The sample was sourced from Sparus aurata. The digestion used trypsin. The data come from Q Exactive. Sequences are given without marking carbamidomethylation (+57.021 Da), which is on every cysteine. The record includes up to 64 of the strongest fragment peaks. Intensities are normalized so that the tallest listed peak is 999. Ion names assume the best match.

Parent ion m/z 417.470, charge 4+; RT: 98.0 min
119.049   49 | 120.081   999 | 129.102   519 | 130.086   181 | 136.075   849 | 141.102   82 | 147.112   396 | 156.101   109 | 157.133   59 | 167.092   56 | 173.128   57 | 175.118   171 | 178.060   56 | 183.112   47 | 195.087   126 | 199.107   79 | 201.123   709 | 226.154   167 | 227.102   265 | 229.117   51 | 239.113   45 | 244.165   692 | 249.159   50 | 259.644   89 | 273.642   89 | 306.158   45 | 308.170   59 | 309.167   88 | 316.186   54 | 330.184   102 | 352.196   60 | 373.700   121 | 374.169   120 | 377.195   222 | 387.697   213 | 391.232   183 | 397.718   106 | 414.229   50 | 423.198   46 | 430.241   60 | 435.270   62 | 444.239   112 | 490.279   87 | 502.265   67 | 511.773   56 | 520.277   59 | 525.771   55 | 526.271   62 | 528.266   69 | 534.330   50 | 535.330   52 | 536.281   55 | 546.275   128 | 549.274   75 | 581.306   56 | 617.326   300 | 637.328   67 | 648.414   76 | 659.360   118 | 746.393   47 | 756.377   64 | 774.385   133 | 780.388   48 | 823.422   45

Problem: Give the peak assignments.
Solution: [(147.112, "y(1) +K"), (244.165, "y(2) +P"), (391.232, "y(3) +F"), (520.277, "y(4) +E"), (617.326, "y(5) +P"), (309.167, "y(5) 2+"), (780.388, "y(6) +Y"), (229.117, "b(2) +DI"), (423.198, "b(4) +GH"), (536.281, "b(5) +I"), (637.328, "b(6) +T"), (774.385, "b(7) +H"), (387.697, "b(7) 2+"), (444.239, "b(8) 2+ +L"), (525.771, "b(9) 2+ +Y"), (129.102, "y(1)-H2O"), (130.086, "y(1)-NH3"), (226.154, "y(2)-H2O"), (502.265, "y(4)-H2O"), (756.377, "b(7)-H2O"), (201.123, "a(2)"), (746.393, "a(7)"), (167.092, "int(GH-CO)"), (195.087, "int(GH)"), (199.107, "int(PE-CO)"), (227.102, "int(PE)"), (239.113, "int(TH)"), (308.170, "int(IGH)"), (352.196, "int(HIT)"), (374.169, "int(PEF)"), (120.081, "immonium F"), (136.075, "immonium Y"), (526.271, "b(9) 2+ iso1")]

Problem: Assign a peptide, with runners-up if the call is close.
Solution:
* DIGHITHLYPEFPK [99%]

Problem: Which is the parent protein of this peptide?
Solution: Signal transducer and activator of transcription (stat6, A0A671XTV0), residues 630 to 643.